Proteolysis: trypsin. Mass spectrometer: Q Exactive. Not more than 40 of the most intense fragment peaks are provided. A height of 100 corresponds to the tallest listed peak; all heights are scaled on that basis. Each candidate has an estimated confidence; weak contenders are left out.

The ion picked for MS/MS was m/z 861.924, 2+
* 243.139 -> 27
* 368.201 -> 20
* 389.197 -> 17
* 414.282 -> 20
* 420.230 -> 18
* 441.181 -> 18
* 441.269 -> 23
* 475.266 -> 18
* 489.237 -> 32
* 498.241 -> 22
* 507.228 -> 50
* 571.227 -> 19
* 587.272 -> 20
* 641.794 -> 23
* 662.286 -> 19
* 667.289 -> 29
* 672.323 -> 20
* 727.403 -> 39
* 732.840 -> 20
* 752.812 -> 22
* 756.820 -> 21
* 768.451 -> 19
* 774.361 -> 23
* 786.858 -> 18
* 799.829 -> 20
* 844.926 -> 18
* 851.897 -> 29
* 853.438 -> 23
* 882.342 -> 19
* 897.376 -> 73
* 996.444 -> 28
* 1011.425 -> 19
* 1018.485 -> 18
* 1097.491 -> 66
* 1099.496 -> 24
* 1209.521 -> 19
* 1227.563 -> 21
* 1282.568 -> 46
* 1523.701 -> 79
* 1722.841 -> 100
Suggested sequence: VVIEGQTVDFQC(cam)EAK - good, 90%
Mods: carbamidomethylation on C12
Calculated monoisotopic mass: 1721.8294 Da
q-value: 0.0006
Peaks accounted for: b4 (441.269); y4 (507.228); y11^2+ (641.794); b7 (727.403); y7 (897.376); y8 (996.444); y9 (1097.491); y11 (1282.568); precursor (1722.841)